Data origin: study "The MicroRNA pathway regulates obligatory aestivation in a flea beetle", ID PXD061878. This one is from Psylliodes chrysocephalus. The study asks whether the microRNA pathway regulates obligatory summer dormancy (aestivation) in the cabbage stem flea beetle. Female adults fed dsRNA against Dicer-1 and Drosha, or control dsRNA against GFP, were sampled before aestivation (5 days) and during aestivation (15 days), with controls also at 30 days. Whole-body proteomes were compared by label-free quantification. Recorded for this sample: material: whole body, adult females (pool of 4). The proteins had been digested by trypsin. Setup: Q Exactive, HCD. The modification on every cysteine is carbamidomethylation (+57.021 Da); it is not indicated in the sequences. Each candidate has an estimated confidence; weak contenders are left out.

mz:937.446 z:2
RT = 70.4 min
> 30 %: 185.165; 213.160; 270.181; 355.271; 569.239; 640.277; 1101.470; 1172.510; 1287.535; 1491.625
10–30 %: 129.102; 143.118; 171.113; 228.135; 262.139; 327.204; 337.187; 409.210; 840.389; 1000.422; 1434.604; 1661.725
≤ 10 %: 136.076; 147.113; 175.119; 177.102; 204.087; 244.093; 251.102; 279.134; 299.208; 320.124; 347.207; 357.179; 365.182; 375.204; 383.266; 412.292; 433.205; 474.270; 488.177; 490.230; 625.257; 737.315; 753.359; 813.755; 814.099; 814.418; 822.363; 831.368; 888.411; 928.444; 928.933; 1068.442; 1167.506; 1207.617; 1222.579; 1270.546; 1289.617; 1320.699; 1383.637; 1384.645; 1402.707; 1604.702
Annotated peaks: 147.113 is y(1) | 262.139 is y(2) | 409.210 is y(3) | 569.239 is y(4) | 640.277 is y(5) | 753.359 is y(6) | 840.389 is y(7) | 1000.422 is y(8) | 1101.470 is y(9) | 1172.510 is y(10) | 1287.535 is y(11) | 1434.604 is y(12) | 1491.625 is y(13) | 1604.702 is y(14) | 1661.725 is y(15) | 831.368 is y(15)++ | 213.160 is b(2) | 270.181 is b(3) | 383.266 is b(4) | 129.102 is y(1)-H2O | 737.315 is y(13)-H2O++ | 822.363 is y(15)-H2O++ | 185.165 is a(2) | 355.271 is a(4) | 928.444 is precursor-H2O++ | 928.933 is precursor-NH3++ | 143.118 is internal IG-CO | 171.113 is internal IG | 228.135 is internal GIG | 320.124 is internal GFD | 375.204 is internal GIGF | 433.205 is internal IGFD
Likeliest peptide: VIGIGFDATCSLACFDK
Probability correct: 99%
Competing matches: none
PTMs: only the fixed ones
Monoisotopic mass: 1872.8750 Da
Share of listed intensity explained: 79%
Bond coverage: 15 of 16
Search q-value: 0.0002
Measured neutral mass: 1872.877 Da